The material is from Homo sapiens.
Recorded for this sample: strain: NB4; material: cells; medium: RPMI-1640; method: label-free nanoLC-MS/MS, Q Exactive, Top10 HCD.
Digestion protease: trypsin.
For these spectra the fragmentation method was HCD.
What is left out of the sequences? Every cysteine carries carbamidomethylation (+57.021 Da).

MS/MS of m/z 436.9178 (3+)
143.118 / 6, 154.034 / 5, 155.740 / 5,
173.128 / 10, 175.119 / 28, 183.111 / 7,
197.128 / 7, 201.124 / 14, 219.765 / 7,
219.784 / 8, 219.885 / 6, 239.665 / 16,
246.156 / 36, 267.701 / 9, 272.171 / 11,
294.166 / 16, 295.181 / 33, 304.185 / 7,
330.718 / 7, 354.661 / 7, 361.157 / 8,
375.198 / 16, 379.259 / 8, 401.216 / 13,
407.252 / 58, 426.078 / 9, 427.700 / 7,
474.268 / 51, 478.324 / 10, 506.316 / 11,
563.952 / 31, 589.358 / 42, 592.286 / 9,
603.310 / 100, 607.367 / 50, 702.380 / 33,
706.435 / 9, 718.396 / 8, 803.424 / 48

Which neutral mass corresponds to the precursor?
Take the m/z, subtract 1.00728, multiply what remains by 3, and you get 1307.732 Da.

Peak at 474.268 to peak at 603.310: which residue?
Peak-to-peak difference 129.042; matches glutamate (E), residue mass 129.043.

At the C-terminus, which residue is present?
Arginine [R].

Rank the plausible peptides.
RHLVTVEVEAR
Reliability: near certain, 99%

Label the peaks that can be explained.
173.128: int(VT-CO)
175.119: y1
183.111: int(VT-H2O)
201.124: int(VT)
246.156: y2
294.166: b2
295.181: b5-H2O²⁺
304.185: b5²⁺
375.198: y3
379.259: a3
407.252: b3
474.268: y4
478.324: a4
506.316: b4
589.358: b5-H2O
603.310: y5
607.367: b5
702.380: y6
706.435: b6
803.424: y7

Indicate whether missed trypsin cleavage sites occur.
Missed after R1; count 1.